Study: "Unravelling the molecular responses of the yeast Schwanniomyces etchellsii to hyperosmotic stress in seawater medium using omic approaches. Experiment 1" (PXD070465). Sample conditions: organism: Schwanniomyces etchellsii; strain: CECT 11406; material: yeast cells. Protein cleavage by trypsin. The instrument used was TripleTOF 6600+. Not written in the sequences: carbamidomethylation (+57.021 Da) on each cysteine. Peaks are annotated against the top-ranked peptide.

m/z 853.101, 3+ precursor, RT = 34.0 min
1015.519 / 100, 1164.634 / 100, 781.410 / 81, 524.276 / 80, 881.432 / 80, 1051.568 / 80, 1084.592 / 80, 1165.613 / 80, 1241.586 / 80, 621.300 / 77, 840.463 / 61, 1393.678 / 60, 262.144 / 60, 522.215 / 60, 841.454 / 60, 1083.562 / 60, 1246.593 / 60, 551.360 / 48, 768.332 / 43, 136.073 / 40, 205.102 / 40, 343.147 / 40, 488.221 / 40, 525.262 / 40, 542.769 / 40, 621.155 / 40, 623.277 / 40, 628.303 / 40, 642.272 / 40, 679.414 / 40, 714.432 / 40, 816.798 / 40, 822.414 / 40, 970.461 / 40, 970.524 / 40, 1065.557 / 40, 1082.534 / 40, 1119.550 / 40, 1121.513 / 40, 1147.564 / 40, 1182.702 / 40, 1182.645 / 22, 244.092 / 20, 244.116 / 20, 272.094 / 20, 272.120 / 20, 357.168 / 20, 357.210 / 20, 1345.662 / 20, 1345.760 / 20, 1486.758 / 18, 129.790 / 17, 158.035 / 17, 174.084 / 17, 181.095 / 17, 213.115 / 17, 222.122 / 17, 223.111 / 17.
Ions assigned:
  262.144 y2+ +DK
  524.276 y4+ +YV
  781.410 y7+ +SAV
  1015.519 y9+ +YA
  1246.593 y12+ +GSS
  1393.678 y13+ +F
  551.360 b6+
  679.414 b7+ +Q
  1164.634 b11+
  542.769 y10-H2O++
Hits:
1) LGIPGIQENEIFGSSYASAVYVDK (strong, 90%)
Molecular formula: C116H177N27O38 | Monoisotopic mass: 2556.2748 Da | Share of listed intensity explained: 26% | Bonds covered: 8 of 23 | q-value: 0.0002 | Residues the ladder does not order: L1-I6, E8-I11, G13-S15, Y16-A17, S18-V20, Y21-V22, D23-K24